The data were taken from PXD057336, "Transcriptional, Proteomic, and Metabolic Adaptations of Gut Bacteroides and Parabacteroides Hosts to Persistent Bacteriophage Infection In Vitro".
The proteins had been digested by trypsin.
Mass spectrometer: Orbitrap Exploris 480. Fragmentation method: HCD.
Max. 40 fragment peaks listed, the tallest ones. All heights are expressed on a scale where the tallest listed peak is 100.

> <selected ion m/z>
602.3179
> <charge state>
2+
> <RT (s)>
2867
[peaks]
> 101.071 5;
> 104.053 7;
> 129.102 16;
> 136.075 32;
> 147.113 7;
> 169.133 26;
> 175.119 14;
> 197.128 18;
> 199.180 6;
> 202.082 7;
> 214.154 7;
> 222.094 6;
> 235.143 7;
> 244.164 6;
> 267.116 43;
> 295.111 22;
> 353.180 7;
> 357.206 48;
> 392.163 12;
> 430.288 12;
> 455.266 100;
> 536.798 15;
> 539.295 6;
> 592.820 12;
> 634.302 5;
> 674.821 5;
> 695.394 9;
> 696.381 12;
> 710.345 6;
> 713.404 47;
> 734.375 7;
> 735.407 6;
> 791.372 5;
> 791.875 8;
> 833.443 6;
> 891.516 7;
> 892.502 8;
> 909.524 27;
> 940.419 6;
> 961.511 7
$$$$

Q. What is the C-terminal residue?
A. It is arginine (R).

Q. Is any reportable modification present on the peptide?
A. No, none to report.

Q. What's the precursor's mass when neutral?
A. Taking the proton mass 1.00728 off the m/z and then multiplying by 2 gives 1202.621 Da.

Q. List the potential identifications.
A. MYPVPADVRR, 99%

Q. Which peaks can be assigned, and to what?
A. {"imm(M)": 104.053, "imm(Y)": 136.075, "internal-PV-CO": 169.133, "y1": 175.119, "internal-PV": 197.128, "a2": 267.116, "b2": 295.111, "y6²⁺": 357.206, "b3": 392.163, "y3": 430.288, "y8²⁺": 455.266, "y9²⁺": 536.798, "internal-PADVR": 539.295, "y6-H2O": 695.394, "y6-NH3": 696.381, "y6": 713.404, "y8-H2O": 891.516, "y8-NH3": 892.502, "y8": 909.524}

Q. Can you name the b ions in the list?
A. b2 and b3.

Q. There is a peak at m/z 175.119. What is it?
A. Assignment for m/z 175.119: y1, i.e. the last residue (R), charge 1+.

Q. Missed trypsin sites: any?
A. Yes, 1: after R9.

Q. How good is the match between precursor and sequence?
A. Error -1.5 ppm vs. calculated m/z 602.3188.